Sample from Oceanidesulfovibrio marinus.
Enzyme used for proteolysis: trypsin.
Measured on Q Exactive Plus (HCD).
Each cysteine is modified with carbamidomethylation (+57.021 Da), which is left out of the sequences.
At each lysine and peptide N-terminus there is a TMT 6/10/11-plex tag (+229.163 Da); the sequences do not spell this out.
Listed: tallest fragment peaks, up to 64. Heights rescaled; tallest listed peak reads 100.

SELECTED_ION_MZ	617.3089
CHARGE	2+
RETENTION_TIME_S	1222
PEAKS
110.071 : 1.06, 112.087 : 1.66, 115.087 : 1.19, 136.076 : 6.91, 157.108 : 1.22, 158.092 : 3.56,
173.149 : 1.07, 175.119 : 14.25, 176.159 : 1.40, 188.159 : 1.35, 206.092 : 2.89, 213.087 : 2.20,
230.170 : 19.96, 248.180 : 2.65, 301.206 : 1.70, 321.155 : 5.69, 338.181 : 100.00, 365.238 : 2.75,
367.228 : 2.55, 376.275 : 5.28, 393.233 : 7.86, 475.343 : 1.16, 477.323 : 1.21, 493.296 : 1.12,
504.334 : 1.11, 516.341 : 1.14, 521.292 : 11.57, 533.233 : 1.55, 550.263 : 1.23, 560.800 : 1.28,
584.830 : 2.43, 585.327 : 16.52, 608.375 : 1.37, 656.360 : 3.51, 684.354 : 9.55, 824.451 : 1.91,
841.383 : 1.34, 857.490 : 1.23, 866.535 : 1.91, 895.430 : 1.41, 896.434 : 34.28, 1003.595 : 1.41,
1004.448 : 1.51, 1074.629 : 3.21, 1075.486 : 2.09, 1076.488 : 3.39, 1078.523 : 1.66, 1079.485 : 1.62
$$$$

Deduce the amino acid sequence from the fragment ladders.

Precursor m/z 617.3089, charge 2+, neutral mass 1232.603 Da.

y series, reading in from the C-terminus, initial value water plus a proton (19.018):
y1 175.119: +156.101 = R
y2 338.181: +163.062 = Y
y4 550.263: +212.082 = tentatively D + P, order unknown
y6 841.383: +291.120 = tentatively Q + Y, order unknown
Last y -> MH+ (whole peptide): 392.23 = Y with the terminal +229.16

b ions: N-terminus first, starting mass one proton (1.007):
b1 393.233: +392.226 = Y with the terminal +229.16
b2 521.292: +128.059 = Q
b3 684.354: +163.062 = Y
b5 896.434: +212.080 = tentatively D + P, order unknown
Last b ion to whole peptide (MH+, less water): 319.17 = tentatively R + Y, order unknown

Together the steps give YQY{212.080}YR, with each open stretch written as its mass.

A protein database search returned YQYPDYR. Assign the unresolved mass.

PD accounts for the 212.080 gap (calc. 212.080).
The whole peptide comes to 1232.603 Da, against 1232.603 measured.

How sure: 0.95
Labelled peaks: 112.087 = Imm-R-NH3, 136.076 = Imm-Y, 157.108 = y1-H2O, 158.092 = y1-NH3, 175.119 = y1, 213.087 = internal PD, 230.170 = tag ion, 321.155 = y2-NH3, 338.181 = y2, 365.238 = a1, 393.233 = b1, 493.296 = a2, 521.292 = b2, 533.233 = y4-NH3, 550.263 = y4, 656.360 = a3, 684.354 = b3, 841.383 = y6, 896.434 = b5